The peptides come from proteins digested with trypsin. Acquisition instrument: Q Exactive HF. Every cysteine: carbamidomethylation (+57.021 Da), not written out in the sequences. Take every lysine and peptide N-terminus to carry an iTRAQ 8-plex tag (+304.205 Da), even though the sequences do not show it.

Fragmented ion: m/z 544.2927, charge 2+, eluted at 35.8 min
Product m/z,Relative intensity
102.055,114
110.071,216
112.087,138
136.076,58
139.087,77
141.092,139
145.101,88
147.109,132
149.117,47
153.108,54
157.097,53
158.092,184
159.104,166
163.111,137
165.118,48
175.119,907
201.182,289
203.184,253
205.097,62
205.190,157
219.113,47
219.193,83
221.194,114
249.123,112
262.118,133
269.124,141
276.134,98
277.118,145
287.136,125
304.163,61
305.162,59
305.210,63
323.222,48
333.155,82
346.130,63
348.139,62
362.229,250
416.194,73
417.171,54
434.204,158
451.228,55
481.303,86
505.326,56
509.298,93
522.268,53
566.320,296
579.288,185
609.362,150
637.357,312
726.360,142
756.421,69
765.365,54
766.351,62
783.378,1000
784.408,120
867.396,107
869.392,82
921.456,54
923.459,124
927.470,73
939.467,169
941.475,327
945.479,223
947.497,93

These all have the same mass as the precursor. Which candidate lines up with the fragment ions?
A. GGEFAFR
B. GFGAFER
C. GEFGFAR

B
How many b and y ions match? 3 for A, 10 for B and 3 for C.

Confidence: high
Fragment matches:
Imm-E: 102.055
Imm-R-NH3: 112.087
y1-NH3: 158.092
y1: 175.119
internal-FGA: 276.134
y2-NH3: 287.136
y2: 304.163
whole tag: 305.210
b1: 362.229
y3-NH3: 434.204
y3: 451.228
a2: 481.303
b2: 509.298
y4: 522.268
b3: 566.320
y5: 579.288
a4: 609.362
b4: 637.357
y6: 726.360